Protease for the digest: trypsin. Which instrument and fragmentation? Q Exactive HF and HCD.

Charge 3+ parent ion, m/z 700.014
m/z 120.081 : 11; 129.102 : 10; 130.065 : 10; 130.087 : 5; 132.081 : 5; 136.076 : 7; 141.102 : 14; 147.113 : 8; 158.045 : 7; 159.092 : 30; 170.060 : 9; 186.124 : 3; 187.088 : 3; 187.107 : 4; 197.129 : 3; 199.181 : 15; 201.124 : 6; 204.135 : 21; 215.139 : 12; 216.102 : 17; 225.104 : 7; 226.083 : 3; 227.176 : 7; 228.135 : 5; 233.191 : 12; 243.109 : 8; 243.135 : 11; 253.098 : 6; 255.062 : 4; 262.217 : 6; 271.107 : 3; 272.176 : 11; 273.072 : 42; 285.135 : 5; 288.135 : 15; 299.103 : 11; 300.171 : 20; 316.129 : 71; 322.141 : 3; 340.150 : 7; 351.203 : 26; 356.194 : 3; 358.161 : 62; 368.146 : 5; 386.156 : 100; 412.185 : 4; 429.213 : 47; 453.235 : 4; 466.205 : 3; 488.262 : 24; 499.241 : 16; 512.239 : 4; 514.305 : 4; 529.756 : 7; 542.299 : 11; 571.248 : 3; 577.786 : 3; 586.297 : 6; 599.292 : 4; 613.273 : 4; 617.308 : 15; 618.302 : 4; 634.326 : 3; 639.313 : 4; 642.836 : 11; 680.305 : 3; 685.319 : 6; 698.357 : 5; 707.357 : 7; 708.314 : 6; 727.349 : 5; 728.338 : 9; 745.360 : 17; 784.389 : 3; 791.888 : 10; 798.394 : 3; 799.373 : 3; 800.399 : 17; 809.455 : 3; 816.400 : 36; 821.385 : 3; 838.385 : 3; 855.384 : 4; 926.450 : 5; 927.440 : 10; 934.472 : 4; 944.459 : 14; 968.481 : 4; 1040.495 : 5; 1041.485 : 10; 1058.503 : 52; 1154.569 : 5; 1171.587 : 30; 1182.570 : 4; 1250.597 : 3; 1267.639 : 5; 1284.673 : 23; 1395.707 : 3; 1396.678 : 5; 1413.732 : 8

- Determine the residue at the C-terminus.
  K (lysine).

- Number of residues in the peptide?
  Peptide length = 17 residues.

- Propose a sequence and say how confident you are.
    (+27.99)-EDLIWELLNQAQEHFGK	90%

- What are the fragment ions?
  147.113  y1
204.135  y2
351.203  y3
488.262  y4
617.308  y5
745.360  y6
816.400  y7
944.459  y8
1058.503  y9
529.756  y9²⁺
1171.587  y10
586.297  y10²⁺
1284.673  y11
642.836  y11²⁺
707.357  y12²⁺
800.399  y13²⁺
158.045  b1
273.072  b2
386.156  b3
499.241  b4
685.319  b5
927.440  b7
1154.569  b9
129.102  y1-H2O
130.087  y1-NH3
186.124  y2-H2O
187.107  y2-NH3
599.292  y5-H2O
727.349  y6-H2O
728.338  y6-NH3
798.394  y7-H2O
799.373  y7-NH3
926.450  y8-H2O
1040.495  y9-H2O
1041.485  y9-NH3
577.786  y10-NH3²⁺
1267.639  y11-NH3
634.326  y11-NH3²⁺
1395.707  y12-H2O
1396.678  y12-NH3
698.357  y12-H2O²⁺
791.888  y13-NH3²⁺
255.062  b2-H2O
368.146  b3-H2O
358.161  a3
199.181  LI-CO internal
215.139  EL-CO internal
227.176  LI internal
228.135  LN internal
243.109  NQ internal
243.135  EL internal
272.176  IW-CO internal
285.135  HF internal
288.135  WE-CO internal
300.171  IW internal
316.129  WE internal
356.194  LNQ internal
429.213  IWE internal
466.205  AQEH internal
542.299  LIWE internal
120.081  immonium F
159.092  immonium W